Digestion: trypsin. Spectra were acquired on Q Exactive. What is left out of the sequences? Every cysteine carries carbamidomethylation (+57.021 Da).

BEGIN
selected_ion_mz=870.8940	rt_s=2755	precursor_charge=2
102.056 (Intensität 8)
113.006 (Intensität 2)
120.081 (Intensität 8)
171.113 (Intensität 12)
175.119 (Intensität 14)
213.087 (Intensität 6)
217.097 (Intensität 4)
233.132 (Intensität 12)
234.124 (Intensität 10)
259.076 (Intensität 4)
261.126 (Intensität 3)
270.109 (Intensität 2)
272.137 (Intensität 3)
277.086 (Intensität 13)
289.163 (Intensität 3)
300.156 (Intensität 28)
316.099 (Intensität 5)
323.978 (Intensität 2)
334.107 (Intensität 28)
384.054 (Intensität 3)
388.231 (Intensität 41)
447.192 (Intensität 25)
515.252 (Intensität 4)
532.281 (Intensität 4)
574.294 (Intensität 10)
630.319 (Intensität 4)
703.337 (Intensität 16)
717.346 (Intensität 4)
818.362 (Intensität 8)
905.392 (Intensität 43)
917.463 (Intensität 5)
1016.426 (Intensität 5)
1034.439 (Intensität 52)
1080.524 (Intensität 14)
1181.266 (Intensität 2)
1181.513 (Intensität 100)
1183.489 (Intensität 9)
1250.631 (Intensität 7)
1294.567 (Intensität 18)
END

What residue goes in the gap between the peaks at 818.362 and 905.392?
The two peaks differ by 87.030; this matches serine (S), residue mass 87.032.

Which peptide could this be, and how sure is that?
LGEM[+15.9949]IFESDEADVNR
How sure: confident, 99%

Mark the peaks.
175.119: y1, 289.163: y2, 388.231: y3, 574.294: y5, 703.337: y6, 818.362: y7, 905.392: y8, 1034.439: y9, 1181.513: y10, 171.113: b2, 300.156: b3, 447.192: b4, 272.137: y2-NH3, 1016.426: y9-H2O, 233.132: int. M[+15.9949]I-CO, 259.076: int. EM[+15.9949]-H2O, 261.126: int. M[+15.9949]I, 277.086: int. EM[+15.9949], 316.099: int. GEM[+15.9949]-H2O, 334.107: int. GEM[+15.9949], 102.056: Imm-E, 120.081: Imm-F

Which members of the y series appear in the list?
y1, y2, y3, y5, y6, y7, y8, y9 and y10.

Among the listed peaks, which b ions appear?
b2, b3 and b4.